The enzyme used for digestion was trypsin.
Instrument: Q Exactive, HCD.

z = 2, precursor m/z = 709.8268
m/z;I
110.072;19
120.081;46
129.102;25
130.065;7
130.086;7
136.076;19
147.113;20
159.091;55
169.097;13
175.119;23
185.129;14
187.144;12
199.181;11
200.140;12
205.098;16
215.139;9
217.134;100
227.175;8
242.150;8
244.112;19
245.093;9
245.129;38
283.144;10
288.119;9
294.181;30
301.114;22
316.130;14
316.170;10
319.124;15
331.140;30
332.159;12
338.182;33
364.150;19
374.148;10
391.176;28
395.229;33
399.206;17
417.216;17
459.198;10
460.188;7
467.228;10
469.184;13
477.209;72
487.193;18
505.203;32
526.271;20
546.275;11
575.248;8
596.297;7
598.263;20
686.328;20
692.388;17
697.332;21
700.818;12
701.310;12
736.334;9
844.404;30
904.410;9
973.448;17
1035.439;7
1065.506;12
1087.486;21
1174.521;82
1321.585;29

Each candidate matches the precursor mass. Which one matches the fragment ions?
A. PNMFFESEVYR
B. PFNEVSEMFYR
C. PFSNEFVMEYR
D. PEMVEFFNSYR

C, peptide PFSNEFVMEYR.

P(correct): 99%
Identified fragments: imm. F = 120.081; imm. Y = 136.076; y1 = 175.119; a2 = 217.134; b2 = 245.129; b3 = 332.159; y2 = 338.182; y3 = 467.228; b5 = 575.248; y4 = 598.263; y5 = 697.332; parent-H2O(2+) = 700.818; parent-NH3(2+) = 701.310; y6 = 844.404; y7 = 973.448; y8 = 1087.486; y9 = 1174.521; y10 = 1321.585